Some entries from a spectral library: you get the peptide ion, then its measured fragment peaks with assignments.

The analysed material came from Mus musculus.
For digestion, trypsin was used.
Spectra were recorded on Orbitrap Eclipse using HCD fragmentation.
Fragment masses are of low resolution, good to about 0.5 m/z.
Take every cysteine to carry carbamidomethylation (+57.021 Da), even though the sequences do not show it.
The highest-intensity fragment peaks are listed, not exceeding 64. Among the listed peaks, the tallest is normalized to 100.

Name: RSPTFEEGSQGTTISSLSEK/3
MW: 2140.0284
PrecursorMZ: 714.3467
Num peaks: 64
199.24 22
227.16 28
228.25 21
244.07 11 b(2)
363.08 17 y(3)
442.34 18 b(4)
452.39 14
453.36 15
487.96 20
490.82 13
495.47 11
496.25 33 b(9)(2+)
503.18 13
504.97 16
540.44 12
545.64 15
563.39 12 y(5)
573.28 12
584.65 13
587.28 11
588.98 56 b(11)(2+)
590.11 27
601.63 25
632.16 16
639.22 14
650.39 64 y(6)
651.26 14 y(6) iso1
665.60 22
672.01 17
677.36 13
681.23 21
693.58 11
697.17 24
705.42 12
708.71 34
711.43 13
716.50 12
718.25 39 b(6)
719.15 19 b(6) iso1
720.26 14
763.30 20 y(7)
764.13 19
801.10 13
820.26 15
821.41 13
830.27 12 b(7)-NH3
847.28 13 b(7)
848.20 20
849.92 15
864.46 24 y(8)
865.55 23
871.50 12
892.81 19
901.60 100
904.49 34 b(8)
958.17 35
965.37 14 y(9)
966.47 11
974.39 14
991.42 16 b(9)
1005.34 11
1022.43 47 y(10)
1023.46 38 y(10) iso1
1024.68 13
ID confidence: firm, 99%

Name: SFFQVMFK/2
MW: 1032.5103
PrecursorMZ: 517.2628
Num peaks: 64
187.12 5
199.20 5
200.17 5
201.07 4
207.14 98 a(2)
215.10 4
218.07 4
228.20 5
229.08 5
230.13 4
235.07 17 b(2)
245.14 4
246.05 6
259.06 4
272.11 5
276.08 12
294.21 9 y(2)
300.02 4
319.21 4
330.18 4
351.24 4
352.59 5
355.24 4
359.48 6
371.17 4
375.18 9
382.17 5 b(3)
388.20 7
389.24 9
400.31 8 y(6)(2+)
402.22 11
403.05 4
404.20 5
418.27 5
425.22 14 y(3)
444.30 5
446.22 7
460.18 4
464.22 10
472.15 4
473.34 5
482.08 4
489.26 9
499.19 14
500.12 11
503.13 5
506.41 7
508.42 5
524.31 13 y(4)
574.35 7
612.52 5
625.31 4
634.51 4
635.47 8
652.40 17 y(5)
653.36 5 y(5) iso1
700.38 4
703.44 5
718.50 6
764.47 4
799.49 100 y(6)
807.45 4
832.35 8
946.37 5
ID confidence: firm, 99%